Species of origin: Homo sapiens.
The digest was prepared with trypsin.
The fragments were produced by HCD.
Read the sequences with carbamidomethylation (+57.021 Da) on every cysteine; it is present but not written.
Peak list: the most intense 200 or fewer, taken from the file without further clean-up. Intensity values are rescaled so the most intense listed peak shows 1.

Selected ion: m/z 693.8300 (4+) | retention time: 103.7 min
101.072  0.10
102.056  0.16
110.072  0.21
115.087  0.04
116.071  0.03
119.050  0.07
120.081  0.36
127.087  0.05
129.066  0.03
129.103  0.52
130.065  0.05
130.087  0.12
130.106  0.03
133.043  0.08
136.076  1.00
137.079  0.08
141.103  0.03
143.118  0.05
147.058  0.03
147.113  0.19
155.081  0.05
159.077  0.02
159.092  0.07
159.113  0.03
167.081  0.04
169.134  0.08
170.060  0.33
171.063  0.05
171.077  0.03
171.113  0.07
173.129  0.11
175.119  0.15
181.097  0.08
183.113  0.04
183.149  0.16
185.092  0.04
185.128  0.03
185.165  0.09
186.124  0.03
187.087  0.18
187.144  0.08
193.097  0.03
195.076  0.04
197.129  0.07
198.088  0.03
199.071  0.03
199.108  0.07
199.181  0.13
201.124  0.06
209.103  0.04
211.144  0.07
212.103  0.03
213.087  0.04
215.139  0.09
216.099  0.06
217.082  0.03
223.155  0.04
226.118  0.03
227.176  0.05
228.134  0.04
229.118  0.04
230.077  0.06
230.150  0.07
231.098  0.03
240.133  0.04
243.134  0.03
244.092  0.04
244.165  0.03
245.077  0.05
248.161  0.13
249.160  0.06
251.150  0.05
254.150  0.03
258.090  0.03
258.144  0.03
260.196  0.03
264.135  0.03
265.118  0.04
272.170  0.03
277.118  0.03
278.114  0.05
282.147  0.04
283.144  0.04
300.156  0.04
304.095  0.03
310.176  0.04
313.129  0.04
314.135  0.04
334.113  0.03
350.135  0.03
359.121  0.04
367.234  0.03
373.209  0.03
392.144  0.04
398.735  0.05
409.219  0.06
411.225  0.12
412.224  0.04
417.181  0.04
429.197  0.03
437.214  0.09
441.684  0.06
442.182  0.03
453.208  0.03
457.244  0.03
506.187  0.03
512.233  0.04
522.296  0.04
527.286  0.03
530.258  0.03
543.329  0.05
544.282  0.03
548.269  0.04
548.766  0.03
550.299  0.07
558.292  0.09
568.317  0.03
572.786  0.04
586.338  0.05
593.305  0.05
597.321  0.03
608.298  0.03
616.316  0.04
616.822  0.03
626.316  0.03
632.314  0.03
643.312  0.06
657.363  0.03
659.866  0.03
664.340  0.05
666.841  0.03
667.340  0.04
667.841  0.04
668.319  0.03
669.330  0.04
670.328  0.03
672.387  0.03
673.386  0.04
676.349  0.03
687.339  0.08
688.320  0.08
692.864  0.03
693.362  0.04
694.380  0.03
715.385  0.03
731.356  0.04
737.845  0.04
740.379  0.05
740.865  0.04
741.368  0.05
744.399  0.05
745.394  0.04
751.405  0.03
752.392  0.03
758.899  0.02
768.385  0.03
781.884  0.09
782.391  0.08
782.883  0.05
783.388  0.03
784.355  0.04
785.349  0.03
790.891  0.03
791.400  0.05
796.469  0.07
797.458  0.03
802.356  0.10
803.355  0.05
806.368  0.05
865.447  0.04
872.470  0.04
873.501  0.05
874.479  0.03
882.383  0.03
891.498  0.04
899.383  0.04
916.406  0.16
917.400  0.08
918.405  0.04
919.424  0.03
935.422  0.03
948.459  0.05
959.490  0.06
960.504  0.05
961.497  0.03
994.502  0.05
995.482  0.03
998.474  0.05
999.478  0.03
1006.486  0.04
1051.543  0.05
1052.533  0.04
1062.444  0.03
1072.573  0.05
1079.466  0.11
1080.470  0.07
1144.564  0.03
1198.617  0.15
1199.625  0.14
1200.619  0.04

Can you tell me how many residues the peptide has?
A total of 23 residues.

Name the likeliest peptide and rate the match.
{"IDAHLNKVCPTTETIYNDEFYTK": "probable"}

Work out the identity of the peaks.
- 147.11: y1
- 248.16: y2
- 411.23: y3
- 558.29: y4
- 687.34: y5
- 802.36: y6
- 916.41: y7
- 1079.47: y8
- 229.12: b2
- 300.16: b3
- 437.21: b4
- 550.30: b5
- 664.34: b6
- 891.50: b8
- 1051.54: b9
- 740.38: b13^2
- 790.89: b14^2
- 129.10: y1-H2O
- 130.09: y1-NH3
- 230.15: y2-H2O
- 116.07: y2-NH3^2
- 669.33: y5-H2O
- 784.36: y6-H2O
- 899.38: y7-NH3
- 1062.44: y8-NH3
- 282.15: b3-H2O
- 873.50: b8-H2O
- 874.48: b8-NH3
- 616.32: b11-H2O^2
- 666.84: b12-H2O^2
- 667.34: b12-NH3^2
- 731.36: b13-H2O^2
- 781.88: b14-H2O^2
- 201.12: a2
- 409.22: a4
- 359.12: NDE internal
- 392.14: DEF internal
- 429.20: PTTE internal
- 506.19: NDEF internal
- 102.06: imm E
- 110.07: imm H
- 120.08: imm F
- 133.04: imm C(cam)
- 136.08: imm Y
- 130.11: y1-H2O iso1
- 137.08: imm Y iso1
- 616.82: b11-H2O^2 iso1
- 667.84: b12-NH3^2 iso1
- 670.33: y5-H2O iso1
- 782.39: b14-H2O^2 iso1
- 791.40: b14^2 iso1
- 803.36: y6 iso1
- 1080.47: y8 iso1